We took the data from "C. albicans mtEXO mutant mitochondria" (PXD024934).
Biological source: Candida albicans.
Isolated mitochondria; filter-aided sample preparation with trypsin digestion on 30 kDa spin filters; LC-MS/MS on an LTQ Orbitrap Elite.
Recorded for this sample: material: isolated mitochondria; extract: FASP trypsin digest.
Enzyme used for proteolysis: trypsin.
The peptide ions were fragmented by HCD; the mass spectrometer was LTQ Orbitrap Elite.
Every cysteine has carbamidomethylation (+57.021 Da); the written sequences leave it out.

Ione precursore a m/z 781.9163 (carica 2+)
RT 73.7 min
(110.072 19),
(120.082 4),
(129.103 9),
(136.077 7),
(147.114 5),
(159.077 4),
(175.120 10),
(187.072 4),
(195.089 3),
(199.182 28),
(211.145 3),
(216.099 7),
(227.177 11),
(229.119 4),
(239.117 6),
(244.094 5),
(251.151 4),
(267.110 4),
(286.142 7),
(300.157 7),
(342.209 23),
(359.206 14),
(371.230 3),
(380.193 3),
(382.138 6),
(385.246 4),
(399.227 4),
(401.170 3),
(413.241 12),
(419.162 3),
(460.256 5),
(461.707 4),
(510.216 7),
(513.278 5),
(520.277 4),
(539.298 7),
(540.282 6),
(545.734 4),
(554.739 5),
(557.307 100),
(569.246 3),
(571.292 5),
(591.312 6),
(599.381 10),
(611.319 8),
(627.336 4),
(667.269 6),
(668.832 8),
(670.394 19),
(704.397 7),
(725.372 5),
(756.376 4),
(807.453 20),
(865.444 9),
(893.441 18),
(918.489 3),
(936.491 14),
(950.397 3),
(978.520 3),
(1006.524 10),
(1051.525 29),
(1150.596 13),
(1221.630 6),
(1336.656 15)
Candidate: LLDAVDEHIPTPSR, secure
Modified residues: none
Molecular formula: C68H111N19O23
Calculated mass: 1561.8100 Da
Explained intensity: 77%
Bonds covered: 12 of 13
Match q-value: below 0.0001
Source protein: Elongation factor Tu (TUF1, Q5ABC3)
Location: 218-231
Measured neutral mass: 1561.818 Da
Residues the ladder does not order: P12-S13
Fragment matches:
ion	m/z
y(1) +R	175.120
y(3) +PS	359.206
y(4) +T	460.256
y(5) +P	557.307
y(6) +I	670.394
y(7) +H	807.453
y(8) +E	936.491
y(9) +D	1051.525
y(10) +V	1150.596
y(11) +A	1221.630
y(11) 2+	611.319
y(12) +D	1336.656
y(12) 2+	668.832
y(13) 2+ +L	725.372
b(2) +LL	227.177
b(4) +DA	413.241
b(6) +VD	627.336
b(7) +E	756.376
b(8) +H	893.441
b(9) +I	1006.524
y(5)-H2O	539.298
y(5)-NH3	540.282
y(8)-H2O	918.489
a(2)	199.182
a(4)	385.246
a(8)	865.444
internal DA-CO	159.077
internal DA	187.072
internal IP	211.145
internal LD	229.119
internal EH-CO	239.117
internal HI	251.151
internal EH	267.110
internal DAV	286.142
internal LDA	300.157
internal EHI	380.193
internal DEH	382.138
internal LDAV	399.227
internal DAVD	401.170
immonium H	110.072